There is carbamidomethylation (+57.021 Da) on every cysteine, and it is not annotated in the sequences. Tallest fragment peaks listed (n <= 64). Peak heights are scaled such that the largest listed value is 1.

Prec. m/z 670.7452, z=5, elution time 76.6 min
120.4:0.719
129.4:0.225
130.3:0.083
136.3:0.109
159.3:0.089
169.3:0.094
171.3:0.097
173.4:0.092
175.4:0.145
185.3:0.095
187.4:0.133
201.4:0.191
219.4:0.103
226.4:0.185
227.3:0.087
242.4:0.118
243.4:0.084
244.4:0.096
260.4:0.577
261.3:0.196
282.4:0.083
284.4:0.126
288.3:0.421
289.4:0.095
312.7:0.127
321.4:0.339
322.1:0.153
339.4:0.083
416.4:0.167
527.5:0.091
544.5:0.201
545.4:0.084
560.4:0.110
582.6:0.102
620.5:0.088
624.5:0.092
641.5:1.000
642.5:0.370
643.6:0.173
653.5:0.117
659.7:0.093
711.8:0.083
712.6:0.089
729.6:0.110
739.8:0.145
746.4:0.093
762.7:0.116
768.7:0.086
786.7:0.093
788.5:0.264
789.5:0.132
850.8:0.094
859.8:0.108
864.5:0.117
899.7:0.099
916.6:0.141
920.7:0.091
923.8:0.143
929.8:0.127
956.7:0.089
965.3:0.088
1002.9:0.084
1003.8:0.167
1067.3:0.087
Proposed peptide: TWFAADKTGFHMLHTLFQTSLQFPQIQR (confidence 90%)
Modified residues: none; Monoisotopic mass: 3348.6866 Da; Backbone bonds with an ion: 9 of 27; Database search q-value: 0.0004; Source protein: Fumarate reductase flavoprotein subunit (frdA, P00363); Organism: Escherichia coli; Residues whose order the peaks leave open: T1-W2, F3-L16, F17-Q18, T19-L21, I26-Q27
Peak identities: 175.4 [y1]; 416.4 [y3]; 544.5 [y4]; 641.5 [y5]; 321.4 [y5(2+)]; 788.5 [y6]; 916.6 [y7]; 288.3 [b2]; 929.8 [b16(2+)]; 1067.3 [b18(2+)]; 527.5 [y4-17]; 624.5 [y5-17]; 920.7 [b16-18(2+)]; 260.4 [a2]; 120.4 [immonium F]; 159.3 [immonium W]; 545.4 [y4+i]; 642.5 [y5+i]; 789.5 [y6+i]

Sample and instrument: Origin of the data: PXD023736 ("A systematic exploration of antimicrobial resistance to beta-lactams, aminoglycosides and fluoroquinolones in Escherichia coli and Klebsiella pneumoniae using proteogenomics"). Derived from Escherichia coli. Conditions of this sample: material: cell pellet; medium: Mueller-Hinton II broth; time: overnight culture. enzyme=trypsin. The mass spectrometer used was Orbitrap Fusion Lumos, with HCD as the fragmentation method. Fragment tolerance: 0.5 m/z.